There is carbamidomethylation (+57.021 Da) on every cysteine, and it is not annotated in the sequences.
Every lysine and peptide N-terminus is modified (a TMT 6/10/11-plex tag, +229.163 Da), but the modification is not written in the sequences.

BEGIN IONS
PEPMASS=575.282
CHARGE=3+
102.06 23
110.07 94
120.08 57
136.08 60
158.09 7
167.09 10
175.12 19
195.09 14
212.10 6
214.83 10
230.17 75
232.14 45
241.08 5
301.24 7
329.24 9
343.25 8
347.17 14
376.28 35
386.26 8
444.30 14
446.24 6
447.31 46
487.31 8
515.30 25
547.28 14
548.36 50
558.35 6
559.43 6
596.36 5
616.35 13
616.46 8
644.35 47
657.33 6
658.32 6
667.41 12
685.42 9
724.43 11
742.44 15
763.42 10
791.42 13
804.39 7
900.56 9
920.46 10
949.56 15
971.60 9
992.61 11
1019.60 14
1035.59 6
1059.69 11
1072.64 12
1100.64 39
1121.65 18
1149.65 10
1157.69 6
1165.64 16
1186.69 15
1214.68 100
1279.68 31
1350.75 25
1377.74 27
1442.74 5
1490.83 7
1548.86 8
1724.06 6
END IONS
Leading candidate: VGEEFEEQTVDGR [0.99]
Modified residues: only the fixed ones
Theoretical neutral mass: 1722.8263 Da
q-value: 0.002
Source protein: Cellular retinoic acid-binding protein 2 (CRABP2, P29373)
Taxon: Homo sapiens
Observed mass: 1722.824 Da
Annotation: whole tag (230.17), imm. F (120.08), b4 (644.35), y2 (232.14), b3 (515.30), imm. E (102.06), y1 (175.12), y5 (547.28), y3 (347.17), b5 (791.42), a4 (616.35), a5 (763.42), b6 (920.46), b1 (329.24), a3 (487.31), b2 (386.26), a1 (301.24), y1-NH3 (158.09), y7 (804.39), y6-H2O (657.33), y6-NH3 (658.32), y4 (446.24)

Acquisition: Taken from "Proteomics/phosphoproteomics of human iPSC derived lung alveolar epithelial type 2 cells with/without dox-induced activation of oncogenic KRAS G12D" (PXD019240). Species of origin: Homo sapiens. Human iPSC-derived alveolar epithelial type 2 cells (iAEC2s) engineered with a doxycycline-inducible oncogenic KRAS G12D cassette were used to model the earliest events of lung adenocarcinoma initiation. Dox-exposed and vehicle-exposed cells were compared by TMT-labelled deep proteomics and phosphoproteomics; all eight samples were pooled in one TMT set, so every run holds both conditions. Experimental condition: strain: iPSC line with NKX2-1 GFP and SFTPC tdTomato reporters; material: iPSC-derived alveolar epithelial type 2 cells; genotype: doxycycline-inducible KRAS G12D in AAVS1; extract: whole proteome; tmt mix: doxycycline vs vehicle. Protease for the digest: trypsin. Which instrument? Q Exactive HF-X. Peaks come from MaxQuant's processed lists, in which most multiply charged fragments are given as 1+.